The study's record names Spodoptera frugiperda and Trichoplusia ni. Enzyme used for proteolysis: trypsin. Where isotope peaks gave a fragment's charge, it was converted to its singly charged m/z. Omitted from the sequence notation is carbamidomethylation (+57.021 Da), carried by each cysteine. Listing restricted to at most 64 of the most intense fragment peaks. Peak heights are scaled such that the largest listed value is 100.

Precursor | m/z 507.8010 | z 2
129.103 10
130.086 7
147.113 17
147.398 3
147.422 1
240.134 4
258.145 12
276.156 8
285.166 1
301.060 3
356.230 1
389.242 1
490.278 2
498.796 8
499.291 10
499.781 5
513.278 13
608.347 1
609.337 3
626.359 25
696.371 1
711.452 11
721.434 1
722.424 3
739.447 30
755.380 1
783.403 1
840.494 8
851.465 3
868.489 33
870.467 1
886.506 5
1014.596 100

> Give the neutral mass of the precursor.
In daltons, 1013.587, from (m/z − 1.00728) × 2.

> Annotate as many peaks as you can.
129.10 y1-18, 130.09 y1-17, 147.11 y1, 258.15 y2-18, 276.16 y2, 285.17 b2, 389.24 y3, 498.80 parent-18^2, 499.29 parent-17^2, 513.28 b4, 608.35 b5-18, 609.34 b5-17, 626.36 b5, 711.45 a6, 721.43 b6-18, 722.42 b6-17, 739.45 b6, 840.49 a7, 851.47 b7-17, 868.49 b7, 1014.60 parent

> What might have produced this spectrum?
QRVELLEK
Chance of being right: 0.98

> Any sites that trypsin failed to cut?
1: after R2.

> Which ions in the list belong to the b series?
b2, b4, b5, b6 and b7.